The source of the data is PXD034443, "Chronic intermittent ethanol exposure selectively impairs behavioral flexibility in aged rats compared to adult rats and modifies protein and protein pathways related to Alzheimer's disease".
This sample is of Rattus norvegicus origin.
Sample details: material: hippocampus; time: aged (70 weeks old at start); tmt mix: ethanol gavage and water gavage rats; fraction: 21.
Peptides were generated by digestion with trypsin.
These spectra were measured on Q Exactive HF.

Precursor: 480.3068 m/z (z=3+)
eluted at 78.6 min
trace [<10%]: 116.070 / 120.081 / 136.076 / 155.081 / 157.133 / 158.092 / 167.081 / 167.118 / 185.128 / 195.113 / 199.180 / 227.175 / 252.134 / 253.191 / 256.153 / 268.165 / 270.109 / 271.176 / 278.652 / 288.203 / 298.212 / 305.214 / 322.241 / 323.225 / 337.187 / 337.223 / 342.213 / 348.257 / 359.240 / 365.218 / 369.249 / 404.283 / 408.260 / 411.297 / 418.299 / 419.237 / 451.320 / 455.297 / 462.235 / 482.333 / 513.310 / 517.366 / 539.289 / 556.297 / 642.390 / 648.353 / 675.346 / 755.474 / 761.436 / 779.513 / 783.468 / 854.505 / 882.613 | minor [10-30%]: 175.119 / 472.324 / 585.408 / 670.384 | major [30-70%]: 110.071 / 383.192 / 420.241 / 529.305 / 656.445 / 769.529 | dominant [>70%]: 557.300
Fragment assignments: 175.119 -> y1 +R; 288.203 -> y2 +L; 359.240 -> y3 +A; 472.324 -> y4 +L; 585.408 -> y5 +I; 656.445 -> y6 +A; 769.529 -> y7 +L; 882.613 -> y8 +I; 420.241 -> b1 +(+304.21)-D; 557.300 -> b2 +H; 670.384 -> b3 +I; 783.468 -> b4 +L; 854.505 -> b5 +A; 158.092 -> y1-NH3; 271.176 -> y2-NH3; 342.213 -> y3-NH3; 455.297 -> y4-NH3; 539.289 -> b2-H2O; 529.305 -> a2; 642.390 -> a3; 755.474 -> a4; 157.133 -> int LA-CO; 185.128 -> int LA; 199.180 -> int IL-CO; 227.175 -> int IL; 298.212 -> int ILA; 369.249 -> int AILA; 411.297 -> int ILAI; 110.071 -> H immonium; 305.214 -> whole tag
Proposed peptide: (+304.21)-DHILAILALR
Probability correct: 99%
Other possibilities: none close
Molecular formula: C60[13C]7H116N16[15N]2O16; Monoisotopic mass: 1437.8992 Da; Matched intensity: 76%; Protein match: Exocyst complex component 3-like protein 4 (Exoc3l4, A6KBQ7); Protein positions: 663-672; Precursor neutral mass: 1437.899 Da